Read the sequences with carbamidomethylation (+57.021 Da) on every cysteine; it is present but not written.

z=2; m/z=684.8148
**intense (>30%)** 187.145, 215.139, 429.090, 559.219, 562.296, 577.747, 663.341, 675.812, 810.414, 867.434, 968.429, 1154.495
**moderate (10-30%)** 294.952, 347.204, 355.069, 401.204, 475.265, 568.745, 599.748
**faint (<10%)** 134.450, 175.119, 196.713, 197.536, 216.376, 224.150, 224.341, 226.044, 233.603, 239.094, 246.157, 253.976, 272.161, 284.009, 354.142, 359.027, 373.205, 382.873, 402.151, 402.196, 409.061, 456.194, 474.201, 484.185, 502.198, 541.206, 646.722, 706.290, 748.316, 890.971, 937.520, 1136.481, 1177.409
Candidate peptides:
1. [Acetyl]-LGECGFTSQTAR (secure)
Formula: C56H89N17O21S; Calculated monoisotopic mass: 1367.6140 Da; Share of listed intensity explained: 42%
Assigned peaks: 175.119 -> y1+; 246.157 -> y2+; 347.204 -> y3+; 474.201 -> a4+; 475.265 -> y4+; 484.185 -> b4-H2O+; 502.198 -> b4+; 541.206 -> b5-H2O+; 559.219 -> b5+; 562.296 -> y5+; 663.341 -> y6+; 675.812 -> p-H2O++; 706.290 -> b6+; 810.414 -> y7+; 867.434 -> y8+

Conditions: Source species: Homo sapiens. Fragmented using HCD.